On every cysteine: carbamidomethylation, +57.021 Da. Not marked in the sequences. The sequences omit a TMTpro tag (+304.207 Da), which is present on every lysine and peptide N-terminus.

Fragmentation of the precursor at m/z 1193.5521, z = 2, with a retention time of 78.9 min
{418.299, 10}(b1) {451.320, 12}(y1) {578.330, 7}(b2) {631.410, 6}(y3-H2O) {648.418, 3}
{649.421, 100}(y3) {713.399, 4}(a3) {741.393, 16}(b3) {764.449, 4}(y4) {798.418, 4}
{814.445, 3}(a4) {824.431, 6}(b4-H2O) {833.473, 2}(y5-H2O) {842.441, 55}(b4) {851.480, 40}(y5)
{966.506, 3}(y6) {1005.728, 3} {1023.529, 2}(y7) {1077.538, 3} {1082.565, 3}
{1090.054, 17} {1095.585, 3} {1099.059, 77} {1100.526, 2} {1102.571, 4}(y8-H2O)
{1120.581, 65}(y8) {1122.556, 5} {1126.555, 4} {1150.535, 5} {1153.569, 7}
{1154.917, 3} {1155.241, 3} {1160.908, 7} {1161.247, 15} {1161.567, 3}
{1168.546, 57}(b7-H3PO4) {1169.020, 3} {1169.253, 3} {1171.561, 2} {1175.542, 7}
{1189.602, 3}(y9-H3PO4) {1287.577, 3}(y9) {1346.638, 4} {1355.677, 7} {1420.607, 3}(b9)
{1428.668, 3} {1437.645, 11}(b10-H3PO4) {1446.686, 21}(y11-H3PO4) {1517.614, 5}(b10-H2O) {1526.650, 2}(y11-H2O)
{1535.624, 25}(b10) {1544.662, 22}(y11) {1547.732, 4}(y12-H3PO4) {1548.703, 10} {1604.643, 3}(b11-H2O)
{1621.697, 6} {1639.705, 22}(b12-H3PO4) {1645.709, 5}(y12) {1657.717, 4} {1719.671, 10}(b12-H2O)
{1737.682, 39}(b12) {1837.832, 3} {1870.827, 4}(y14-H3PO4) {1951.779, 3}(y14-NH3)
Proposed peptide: ICYTPCS(+79.97)PGDSDPTK
Reliability: 0.99
Elemental formula: C86[13C]14H159N20[15N]4O36PS2 | Monoisotopic mass: 2385.0879 Da | Matched intensity: 72% | Backbone bonds with an ion: 12 of 14 | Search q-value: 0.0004 | Residues the ladder does not order: P5-C6, P13-T14

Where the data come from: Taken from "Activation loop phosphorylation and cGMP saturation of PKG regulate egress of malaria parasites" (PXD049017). The sample derives from Plasmodium falciparum 3D7. Saponin-lysed schizonts, urea extraction, LysC/trypsin digestion, TMTpro 18-plex labelling, SMOAC (TiO2 and Fe-NTA) phosphopeptide enrichment, high-pH reversed-phase fractionation; nanoLC on 50 cm EASY-Spray column, Orbitrap DDA with HCD MS2 and SPS MS3. Recorded for this sample: strain: 3D7; material: schizonts; treatment: compound 2 for 2 h then washout for 15 min; extract: phosphopeptides (SMOAC TiO2 and Fe-NTA), high pH reversed-phase fraction; tmt mix: PKG-GFP control, pkg T695A and pkg T695E lines (rapamycin treated), 3 biological x 2 technical replicates; fraction: 4. Enzyme used for proteolysis: trypsin. Instrument: Orbitrap Eclipse (fragmentation by CID).